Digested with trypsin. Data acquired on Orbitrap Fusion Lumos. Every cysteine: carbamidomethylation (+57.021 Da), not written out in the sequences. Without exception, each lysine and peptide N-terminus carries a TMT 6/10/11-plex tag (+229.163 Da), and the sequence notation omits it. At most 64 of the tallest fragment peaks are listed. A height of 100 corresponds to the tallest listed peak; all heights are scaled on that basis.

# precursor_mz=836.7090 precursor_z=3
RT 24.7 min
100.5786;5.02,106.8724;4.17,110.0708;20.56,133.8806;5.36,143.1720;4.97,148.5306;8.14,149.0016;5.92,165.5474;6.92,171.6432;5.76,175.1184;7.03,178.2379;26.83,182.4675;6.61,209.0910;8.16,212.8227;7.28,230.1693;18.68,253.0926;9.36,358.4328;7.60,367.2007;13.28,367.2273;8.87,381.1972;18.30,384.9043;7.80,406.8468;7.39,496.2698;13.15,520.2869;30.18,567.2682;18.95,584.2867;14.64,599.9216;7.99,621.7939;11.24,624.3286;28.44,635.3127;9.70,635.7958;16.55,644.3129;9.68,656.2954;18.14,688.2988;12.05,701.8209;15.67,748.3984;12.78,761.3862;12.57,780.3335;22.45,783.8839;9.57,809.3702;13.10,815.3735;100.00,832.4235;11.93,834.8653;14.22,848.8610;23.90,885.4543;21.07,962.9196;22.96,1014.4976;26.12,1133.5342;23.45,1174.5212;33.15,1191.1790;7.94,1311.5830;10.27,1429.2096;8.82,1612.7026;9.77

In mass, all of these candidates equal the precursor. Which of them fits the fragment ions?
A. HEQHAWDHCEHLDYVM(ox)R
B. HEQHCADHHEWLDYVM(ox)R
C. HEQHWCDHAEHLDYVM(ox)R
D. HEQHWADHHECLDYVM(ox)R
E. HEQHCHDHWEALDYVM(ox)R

Choice A, HEQHAWDHCEHLDYVM(ox)R.

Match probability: 99%
Matched peaks:
110.0708	immonium H
175.1184	y1
230.1693	cleaved tag
253.0926	internal DH
367.2273	b1
381.1972	b4++
496.2698	b2
520.2869	y4-CH4SO
567.2682	b7++
584.2867	y4
624.3286	b3
635.3127	y5-CH4SO
635.7958	b8++
656.2954	y10-CH4SO++
688.2988	y10++
748.3984	y6-CH4SO
761.3862	b4
780.3335	b10++
815.3735	precursor-CH4SO+++
832.4235	b5
848.8610	b11++
885.4543	y7-CH4SO
962.9196	b13++
1014.4976	y8-CH4SO
1133.5342	b7
1174.5212	y9-CH4SO
1311.5830	y10-CH4SO
1612.7026	y12-CH4SO